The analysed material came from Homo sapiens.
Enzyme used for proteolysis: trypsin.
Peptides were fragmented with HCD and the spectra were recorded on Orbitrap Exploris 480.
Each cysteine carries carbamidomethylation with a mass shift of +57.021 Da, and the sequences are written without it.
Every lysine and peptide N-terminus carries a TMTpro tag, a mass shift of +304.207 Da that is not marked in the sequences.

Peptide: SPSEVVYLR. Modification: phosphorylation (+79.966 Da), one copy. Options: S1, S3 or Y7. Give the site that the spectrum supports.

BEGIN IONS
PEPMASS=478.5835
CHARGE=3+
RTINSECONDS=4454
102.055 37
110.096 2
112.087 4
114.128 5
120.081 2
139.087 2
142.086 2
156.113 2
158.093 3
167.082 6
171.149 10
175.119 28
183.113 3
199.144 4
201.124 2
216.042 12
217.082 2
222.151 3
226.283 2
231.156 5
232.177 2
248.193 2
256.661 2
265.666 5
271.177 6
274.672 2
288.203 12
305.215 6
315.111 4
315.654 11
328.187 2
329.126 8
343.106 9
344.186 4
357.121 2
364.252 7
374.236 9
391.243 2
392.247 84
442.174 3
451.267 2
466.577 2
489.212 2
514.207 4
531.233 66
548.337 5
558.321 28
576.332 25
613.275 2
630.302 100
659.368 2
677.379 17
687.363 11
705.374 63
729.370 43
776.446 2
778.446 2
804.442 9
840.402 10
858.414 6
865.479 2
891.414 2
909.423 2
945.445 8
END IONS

The site that agrees with y3 at 531.233, y4 at 630.302 and b4 at 705.374 is Y7 and not S3. Localization to Y7 is in line with b1 at 392.247, y3 at 531.233 and y4 at 630.302; localization to S1 is not. The modification resides on Y7; written in full, SPSEVVY(ph)LR.

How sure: confident
Peak identities: 102.055 = immonium E, 112.087 = immonium R-NH3, 158.093 = y1-NH3, 171.149 = internal VV-CO, 175.119 = y1, 199.144 = internal VV, 216.042 = immonium Y(ph), 217.082 = internal SE, 271.177 = y2-NH3, 288.203 = y2, 305.215 = tag ion, 315.111 = internal VY(ph)-CO, 315.654 = y4++, 328.187 = internal EVV, 329.126 = internal Y(ph)L-CO, 343.106 = internal VY(ph), 357.121 = internal Y(ph)L, 364.252 = a1, 392.247 = b1, 442.174 = internal VVY(ph), 514.207 = y3-NH3, 531.233 = y3, 548.337 = a3, 558.321 = b3-H2O, 576.332 = b3, 613.275 = y4-NH3, 630.302 = y4, 677.379 = a4, 687.363 = b4-H2O, 705.374 = b4, 729.370 = y5, 776.446 = a5, 804.442 = b5, 840.402 = y6-H2O, 858.414 = y6, 945.445 = y7